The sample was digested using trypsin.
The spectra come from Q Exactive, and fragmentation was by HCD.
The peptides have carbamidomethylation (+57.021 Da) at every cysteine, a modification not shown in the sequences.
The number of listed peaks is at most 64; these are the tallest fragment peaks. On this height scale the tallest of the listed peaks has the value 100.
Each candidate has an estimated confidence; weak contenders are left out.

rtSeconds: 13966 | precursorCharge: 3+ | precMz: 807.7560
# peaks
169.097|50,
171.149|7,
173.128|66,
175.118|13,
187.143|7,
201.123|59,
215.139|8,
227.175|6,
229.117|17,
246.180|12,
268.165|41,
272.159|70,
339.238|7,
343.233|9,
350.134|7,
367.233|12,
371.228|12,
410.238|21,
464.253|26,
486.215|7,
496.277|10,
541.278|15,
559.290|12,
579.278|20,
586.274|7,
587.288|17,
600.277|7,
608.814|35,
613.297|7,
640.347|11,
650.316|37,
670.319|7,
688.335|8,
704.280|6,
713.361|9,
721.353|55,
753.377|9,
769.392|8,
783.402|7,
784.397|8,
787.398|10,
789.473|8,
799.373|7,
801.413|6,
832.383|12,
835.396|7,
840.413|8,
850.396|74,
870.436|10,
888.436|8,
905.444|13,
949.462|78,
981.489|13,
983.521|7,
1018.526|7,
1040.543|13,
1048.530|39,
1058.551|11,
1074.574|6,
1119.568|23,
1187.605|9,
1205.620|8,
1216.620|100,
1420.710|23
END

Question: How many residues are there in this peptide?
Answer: It contains 24 residues.

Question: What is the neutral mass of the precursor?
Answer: The neutral mass is 2420.246 Da, from (m/z − 1.00728) × 3.

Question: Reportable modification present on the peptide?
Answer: Yes. Mods: oxidation on M22.

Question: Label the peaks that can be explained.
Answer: 169.097 = int. PA, 173.128 = a2, 187.143 = int. TL-CO, 201.123 = b2, 215.139 = int. TL, 229.117 = int. VE, 246.180 = y2, 268.165 = int. PAV, 272.159 = b3, 343.233 = a4, 367.233 = int. PAVV, 371.228 = b4, 410.238 = b5-H2O, 464.253 = y4, 496.277 = int. PAVVE, 541.278 = b6-H2O, 559.290 = b6, 579.278 = y5, 608.814 = y12²⁺, 640.347 = b7-H2O, 650.316 = y6, 721.353 = y7, 769.392 = b8-H2O, 787.398 = b8, 832.383 = y8-H2O, 850.396 = y8, 870.436 = b9-H2O, 949.462 = y9, 983.521 = b10-H2O, 1040.543 = b11-H2O, 1048.530 = y10, 1058.551 = b11, 1119.568 = y11, 1187.605 = b12-H2O, 1205.620 = b12, 1216.620 = y12, 1420.710 = y14

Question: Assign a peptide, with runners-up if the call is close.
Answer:
* SIAVGMVETLGFPAVVEAADAM(ox)VK [strong]
* SIAVGMVETLGFPAVVEAADSMVK [very weak]